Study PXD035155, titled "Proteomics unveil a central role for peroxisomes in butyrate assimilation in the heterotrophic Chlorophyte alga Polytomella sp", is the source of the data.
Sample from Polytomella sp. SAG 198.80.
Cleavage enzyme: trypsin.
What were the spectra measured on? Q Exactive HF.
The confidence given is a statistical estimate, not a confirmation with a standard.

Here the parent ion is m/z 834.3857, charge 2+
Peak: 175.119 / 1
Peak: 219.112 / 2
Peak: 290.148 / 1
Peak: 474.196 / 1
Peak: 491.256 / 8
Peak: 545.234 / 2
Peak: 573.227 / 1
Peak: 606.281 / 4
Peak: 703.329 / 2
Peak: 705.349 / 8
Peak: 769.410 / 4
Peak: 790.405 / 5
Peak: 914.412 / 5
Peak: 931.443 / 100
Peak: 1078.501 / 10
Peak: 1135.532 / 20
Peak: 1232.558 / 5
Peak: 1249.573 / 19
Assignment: FAAENGFPEVDASTGR
Probability correct: 0.99
Chemical formula: C72H106N20O26; Monoisotopic mass: 1666.7587 Da; Precursor error: -1.1 ppm; Cleavages seen: 10 of 15; Precursor neutral mass: 1666.757 Da; Stretches of unproven order: F1-A2, P8-E9, A12-G15
Peaks accounted for: 175.119 y1; 491.256 y5; 606.281 y6; 705.349 y7; 931.443 y9; 1078.501 y10; 1135.532 y11; 1249.573 y12; 219.112 b2; 290.148 b3; 914.412 y9-NH3; 1232.558 y12-NH3; 573.227 b6-NH3